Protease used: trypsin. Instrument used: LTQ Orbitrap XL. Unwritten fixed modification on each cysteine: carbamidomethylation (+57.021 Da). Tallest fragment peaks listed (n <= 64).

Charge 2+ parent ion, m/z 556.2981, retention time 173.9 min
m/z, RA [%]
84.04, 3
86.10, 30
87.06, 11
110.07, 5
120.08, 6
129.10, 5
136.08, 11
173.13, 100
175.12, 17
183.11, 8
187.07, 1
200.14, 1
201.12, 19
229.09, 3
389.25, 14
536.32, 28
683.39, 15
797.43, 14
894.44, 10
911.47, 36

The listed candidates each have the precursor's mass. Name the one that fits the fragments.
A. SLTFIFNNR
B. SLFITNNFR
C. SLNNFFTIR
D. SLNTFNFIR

Option: C; peptide: SLNNFFTIR.

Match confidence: very strong
Matched peaks: y1+ at 175.12; y3+ at 389.25; y4+ at 536.32; y5+ at 683.39; y6+ at 797.43; y7+ at 911.47; b2+ at 201.12; y7-NH3+ at 894.44; b2-H2O+ at 183.11; a2+ at 173.13; int NN at 229.09; Imm-L/I at 86.10; Imm-N at 87.06; Imm-F at 120.08